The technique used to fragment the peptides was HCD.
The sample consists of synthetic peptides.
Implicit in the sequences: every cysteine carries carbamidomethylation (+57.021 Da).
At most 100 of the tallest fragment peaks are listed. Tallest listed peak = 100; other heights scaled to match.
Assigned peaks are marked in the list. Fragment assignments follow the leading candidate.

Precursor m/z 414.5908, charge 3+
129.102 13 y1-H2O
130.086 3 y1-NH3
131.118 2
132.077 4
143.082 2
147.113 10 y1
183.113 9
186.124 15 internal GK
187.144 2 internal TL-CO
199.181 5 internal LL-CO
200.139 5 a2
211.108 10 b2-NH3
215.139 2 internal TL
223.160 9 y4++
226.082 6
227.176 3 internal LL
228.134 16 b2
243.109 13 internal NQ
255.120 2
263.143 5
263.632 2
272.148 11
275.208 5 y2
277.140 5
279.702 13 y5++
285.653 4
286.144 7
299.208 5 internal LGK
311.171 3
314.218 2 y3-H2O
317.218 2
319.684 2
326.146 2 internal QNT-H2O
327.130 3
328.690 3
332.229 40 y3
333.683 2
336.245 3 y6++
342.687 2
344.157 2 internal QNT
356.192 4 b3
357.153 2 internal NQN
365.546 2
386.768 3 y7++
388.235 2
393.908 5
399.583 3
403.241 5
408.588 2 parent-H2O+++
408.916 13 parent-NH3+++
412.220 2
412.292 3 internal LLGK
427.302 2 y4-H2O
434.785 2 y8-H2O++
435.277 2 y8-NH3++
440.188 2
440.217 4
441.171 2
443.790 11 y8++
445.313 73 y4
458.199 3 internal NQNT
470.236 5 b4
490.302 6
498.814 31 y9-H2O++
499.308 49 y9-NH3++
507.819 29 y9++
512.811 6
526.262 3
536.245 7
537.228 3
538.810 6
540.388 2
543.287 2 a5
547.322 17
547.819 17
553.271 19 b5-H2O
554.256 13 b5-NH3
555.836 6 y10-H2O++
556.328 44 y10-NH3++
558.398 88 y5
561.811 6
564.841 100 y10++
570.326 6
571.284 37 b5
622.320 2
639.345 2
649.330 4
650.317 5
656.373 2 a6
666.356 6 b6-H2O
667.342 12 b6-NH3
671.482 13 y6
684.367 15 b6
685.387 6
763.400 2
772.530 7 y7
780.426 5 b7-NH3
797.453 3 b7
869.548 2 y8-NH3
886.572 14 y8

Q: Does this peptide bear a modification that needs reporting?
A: The answer is no.

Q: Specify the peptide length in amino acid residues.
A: 11 amino acid residues.

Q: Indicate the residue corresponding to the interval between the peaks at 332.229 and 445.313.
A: Peak-to-peak difference 113.084; matches leucine or isoleucine (L/I), residue mass 113.084.

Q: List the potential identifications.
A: LNQNTLLLGKK
Match probability: 0.99

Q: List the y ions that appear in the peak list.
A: y1, y2, y3, y4, y5, y6, y7, y8, y9 and y10.

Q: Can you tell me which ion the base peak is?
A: The annotation at m/z 564.841 is y10++, which stands for the last 10 residues (NQNTLLLGKK), charge 2+.

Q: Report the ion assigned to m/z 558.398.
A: The identity of the m/z 558.398 peak is y5: the last 5 residues (LLGKK), charge 1+.